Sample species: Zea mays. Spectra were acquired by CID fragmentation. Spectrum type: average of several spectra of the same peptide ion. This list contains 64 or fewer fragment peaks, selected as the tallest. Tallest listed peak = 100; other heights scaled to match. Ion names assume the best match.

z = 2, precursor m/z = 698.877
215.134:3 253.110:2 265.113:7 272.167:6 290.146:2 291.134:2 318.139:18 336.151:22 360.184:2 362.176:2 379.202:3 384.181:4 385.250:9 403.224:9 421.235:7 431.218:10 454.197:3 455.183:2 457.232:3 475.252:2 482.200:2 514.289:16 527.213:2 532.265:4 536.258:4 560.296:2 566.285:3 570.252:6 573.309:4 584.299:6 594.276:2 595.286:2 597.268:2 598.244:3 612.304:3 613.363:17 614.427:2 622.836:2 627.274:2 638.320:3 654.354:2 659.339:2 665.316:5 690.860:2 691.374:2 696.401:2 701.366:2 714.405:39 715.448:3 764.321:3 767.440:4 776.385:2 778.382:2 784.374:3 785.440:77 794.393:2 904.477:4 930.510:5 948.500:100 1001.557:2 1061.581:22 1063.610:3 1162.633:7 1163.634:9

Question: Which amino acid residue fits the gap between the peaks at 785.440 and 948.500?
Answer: The residue matching the gap of 163.060 is tyrosine (Y), residue mass 163.063.

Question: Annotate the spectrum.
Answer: int. TI 215.134, int. YT 265.113, y2+ 272.167, b3-H2O+ 318.139, b3+ 336.151, y3+ 385.250, b4-H2O+ 431.218, y4+ 514.289, y10-NH3++ 573.309, a5+ 584.299, b5-H2O+ 594.276, b5+ 612.304, y5+ 613.363, y11-H2O++ 654.354, b6-H2O+ 665.316, y6-H2O+ 696.401, y6+ 714.405, y7-H2O+ 767.440, b7+ 784.374, y7+ 785.440, y8+ 948.500, y9+ 1061.581, y10+ 1162.633, y10+ iso1 1163.634

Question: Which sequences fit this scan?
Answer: AYTIYATVELPR
Match confidence: secure, 99%

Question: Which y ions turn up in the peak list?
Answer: y2, y3, y4, y5, y6, y7, y8, y9 and y10.

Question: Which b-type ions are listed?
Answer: b3, b5 and b7.